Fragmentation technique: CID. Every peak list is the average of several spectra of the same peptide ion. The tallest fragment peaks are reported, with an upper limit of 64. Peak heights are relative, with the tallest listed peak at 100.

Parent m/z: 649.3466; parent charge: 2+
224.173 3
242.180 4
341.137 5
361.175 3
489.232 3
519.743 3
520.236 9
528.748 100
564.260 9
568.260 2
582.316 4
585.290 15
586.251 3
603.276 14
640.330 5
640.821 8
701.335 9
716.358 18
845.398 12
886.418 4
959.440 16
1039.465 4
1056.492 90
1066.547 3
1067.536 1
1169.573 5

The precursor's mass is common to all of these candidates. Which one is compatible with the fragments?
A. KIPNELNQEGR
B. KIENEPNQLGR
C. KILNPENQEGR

Candidate A.

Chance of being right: 0.99
Matched peaks:
m/z 224.173: b(2)-H2O
m/z 242.180: b(2)
m/z 341.137: int. PNE
m/z 361.175: y(3)
m/z 489.232: y(4)
m/z 519.743: y(9)-H2O++
m/z 520.236: y(9)-NH3++
m/z 528.748: y(9)++
m/z 568.260: int. PNELN
m/z 582.316: b(5)
m/z 585.290: y(10)++
m/z 586.251: y(5)-NH3
m/z 603.276: y(5)
m/z 640.330: precursor-H2O++
m/z 640.821: precursor-NH3++
m/z 716.358: y(6)
m/z 845.398: y(7)
m/z 959.440: y(8)
m/z 1039.465: y(9)-NH3
m/z 1056.492: y(9)
m/z 1169.573: y(10)